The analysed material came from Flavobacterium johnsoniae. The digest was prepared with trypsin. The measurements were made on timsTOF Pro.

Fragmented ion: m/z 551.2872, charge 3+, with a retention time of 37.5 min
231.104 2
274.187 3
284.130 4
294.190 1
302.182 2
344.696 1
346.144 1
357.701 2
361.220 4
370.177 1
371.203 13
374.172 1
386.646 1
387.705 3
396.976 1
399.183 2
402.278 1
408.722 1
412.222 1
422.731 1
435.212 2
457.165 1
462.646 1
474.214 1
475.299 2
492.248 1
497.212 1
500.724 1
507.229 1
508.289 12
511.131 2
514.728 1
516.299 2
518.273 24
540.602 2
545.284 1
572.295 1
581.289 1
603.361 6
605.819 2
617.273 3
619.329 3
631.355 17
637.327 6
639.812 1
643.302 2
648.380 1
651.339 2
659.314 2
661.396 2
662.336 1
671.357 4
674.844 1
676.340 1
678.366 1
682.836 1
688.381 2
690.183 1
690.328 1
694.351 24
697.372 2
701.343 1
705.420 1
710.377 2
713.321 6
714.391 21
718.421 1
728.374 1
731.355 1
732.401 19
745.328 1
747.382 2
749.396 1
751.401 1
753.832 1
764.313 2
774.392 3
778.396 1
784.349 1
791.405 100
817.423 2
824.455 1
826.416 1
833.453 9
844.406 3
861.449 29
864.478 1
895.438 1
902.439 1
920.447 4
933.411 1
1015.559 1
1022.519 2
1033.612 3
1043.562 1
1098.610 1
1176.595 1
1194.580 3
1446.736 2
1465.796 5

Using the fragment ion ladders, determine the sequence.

Precursor at m/z 551.2872 and 3+, hence neutral mass 1650.840 Da.

y series (read from the C-terminus; start 19.018, water plus a proton):
y2 274.187: +255.169 = a gap that could be R + V
y3 361.220: +87.033 = S
y4 508.289: +147.069 = F
y5 637.327: +129.038 = E
y6 694.351: +57.024 = G
y7 791.405: +97.054 = P
y8 920.447: +129.042 = E
From the final y ion to the whole peptide (MH+): 731.40 = residues not identified by this step

Take a proton (1.007) as the start and read the b series from the N-terminus:
b ion 371.203: +370.196 = residues not identified by this step
b ion 518.273: +147.070 = F
b ion 631.355: +113.082 = L/I
b ion 732.401: +101.046 = T
b ion 861.449: +129.048 = E

Sequence with mass gaps: <370.196>FLTEPGEFS<255.169>. L = Leu or Ile.

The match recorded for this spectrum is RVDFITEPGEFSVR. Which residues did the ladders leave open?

RVD accounts for the 370.196 gap (calc. 370.196).
VR accounts for the 255.169 gap (calc. 255.170).
Its calculated mass is 1650.837 Da, and the precursor gives 1650.840.

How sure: very high
Labelled peaks:
* 791.405 = y7
* 861.449 = b7
* 518.273 = b4
* 694.351 = y6
* 714.391 = b6-H2O
* 732.401 = b6
* 631.355 = b5
* 371.203 = b3
* 508.289 = y4
* 833.453 = a7
* 637.327 = y5
* 603.361 = a5
* 920.447 = y8
* 361.220 = y3
* 274.187 = y2
* 357.701 = b6-H2O^2+
* 545.284 = precursor-H2O^3+
* 676.340 = y6-H2O
* 902.439 = y8-H2O
* 690.328 = y12-NH3^2+